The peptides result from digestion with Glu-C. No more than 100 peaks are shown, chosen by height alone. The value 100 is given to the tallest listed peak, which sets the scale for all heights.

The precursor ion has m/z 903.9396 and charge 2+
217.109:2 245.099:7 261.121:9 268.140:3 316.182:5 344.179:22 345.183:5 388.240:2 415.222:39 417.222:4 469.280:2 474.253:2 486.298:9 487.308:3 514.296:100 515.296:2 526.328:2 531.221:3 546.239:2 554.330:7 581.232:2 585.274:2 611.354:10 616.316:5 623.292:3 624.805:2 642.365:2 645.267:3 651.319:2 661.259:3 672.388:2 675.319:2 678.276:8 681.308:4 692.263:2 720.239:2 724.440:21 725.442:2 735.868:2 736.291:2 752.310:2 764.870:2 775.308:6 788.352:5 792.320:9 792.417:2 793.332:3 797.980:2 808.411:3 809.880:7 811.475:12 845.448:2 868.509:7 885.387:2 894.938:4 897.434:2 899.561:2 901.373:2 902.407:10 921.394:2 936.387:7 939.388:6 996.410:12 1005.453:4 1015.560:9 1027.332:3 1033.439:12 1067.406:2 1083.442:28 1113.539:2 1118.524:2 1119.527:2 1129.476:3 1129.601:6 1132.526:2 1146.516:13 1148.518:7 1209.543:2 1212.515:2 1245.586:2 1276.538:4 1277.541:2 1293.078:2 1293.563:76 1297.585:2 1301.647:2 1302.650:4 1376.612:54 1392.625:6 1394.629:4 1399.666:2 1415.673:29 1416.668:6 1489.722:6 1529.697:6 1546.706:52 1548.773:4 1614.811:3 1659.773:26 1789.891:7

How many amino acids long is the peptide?
The peptide has 17 residues.

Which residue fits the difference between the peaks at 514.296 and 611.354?
The gap is 97.058, which matches proline (P), residue mass 97.053.

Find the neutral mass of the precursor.
1805.865 Da, the result of (m/z minus 1.00728) times 2.

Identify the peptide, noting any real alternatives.
AVPFVPISGFNGDNMLE
Reliability: secure, 99%

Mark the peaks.
514.296	b5
515.296	b5 13C
554.330	int PFVPI
611.354	b6
661.259	y6-NH3
678.276	y6
724.440	b7
725.442	b7 13C
792.320	y7
811.475	b8
894.938	p-H2O^2
939.388	y8
996.410	y9
1015.560	b10
1083.442	y10
1129.601	b11
1276.538	y12-NH3
1277.541	y12-NH3 13C
1293.563	y12
1301.647	b13
1302.650	b13 13C
1529.697	b15-NH3

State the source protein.
Elongation factor 1-alpha (eef-1A.1, P53013), residues 187 to 203.